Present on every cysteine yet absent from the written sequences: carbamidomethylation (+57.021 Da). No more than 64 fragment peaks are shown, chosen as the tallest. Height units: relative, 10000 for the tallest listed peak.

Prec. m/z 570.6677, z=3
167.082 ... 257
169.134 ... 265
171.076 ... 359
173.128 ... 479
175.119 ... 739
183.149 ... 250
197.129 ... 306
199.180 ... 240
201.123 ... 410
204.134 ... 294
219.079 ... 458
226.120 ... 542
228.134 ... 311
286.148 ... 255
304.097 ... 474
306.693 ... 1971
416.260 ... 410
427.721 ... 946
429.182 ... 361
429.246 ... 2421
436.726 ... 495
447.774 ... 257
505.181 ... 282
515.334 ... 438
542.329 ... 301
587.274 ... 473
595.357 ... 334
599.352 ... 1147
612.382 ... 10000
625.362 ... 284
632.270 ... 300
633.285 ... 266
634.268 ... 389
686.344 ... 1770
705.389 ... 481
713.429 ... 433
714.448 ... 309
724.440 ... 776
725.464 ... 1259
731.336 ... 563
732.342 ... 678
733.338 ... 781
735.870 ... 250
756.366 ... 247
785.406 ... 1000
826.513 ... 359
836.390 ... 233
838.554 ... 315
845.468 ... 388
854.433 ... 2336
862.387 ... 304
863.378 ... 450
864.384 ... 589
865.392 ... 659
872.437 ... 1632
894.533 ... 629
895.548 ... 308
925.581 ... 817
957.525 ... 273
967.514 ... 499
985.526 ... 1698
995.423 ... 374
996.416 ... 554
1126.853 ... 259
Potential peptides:
* KGQSADVVSIIPVLQR [very high]
Molecular formula: C75H132N22O23
Calculated monoisotopic mass: 1708.9836 Da
Precursor mass error: -1.3 ppm
Bond coverage: 9 of 15
Assigned peaks: 169.134 = int(PV-CO) | 173.128 = int(SI-CO) | 175.119 = y1 | 197.129 = int(PV) | 201.123 = int(SI) | 286.148 = y2-NH3 | 306.693 = y5^2 | 416.260 = y3 | 427.721 = b9-H2O^2 | 436.726 = b9^2 | 515.334 = y4 | 587.274 = b6 | 595.357 = y5-NH3 | 612.382 = y5 | 686.344 = b7 | 725.464 = y6 | 785.406 = b8 | 838.554 = y7 | 854.433 = b9-H2O | 872.437 = b9 | 925.581 = y8 | 967.514 = b10-H2O | 985.526 = b10

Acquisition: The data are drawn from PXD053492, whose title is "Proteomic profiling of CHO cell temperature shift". The material is from Cricetulus griseus. Sample details: strain: CHO-K1 (monoclonal antibody producing); material: cells; medium: SFM-II; treatment: 37 °C (no shift). The peptides come from proteins digested with trypsin. For these measurements the instrument was Orbitrap Eclipse and fragmentation was done by HCD.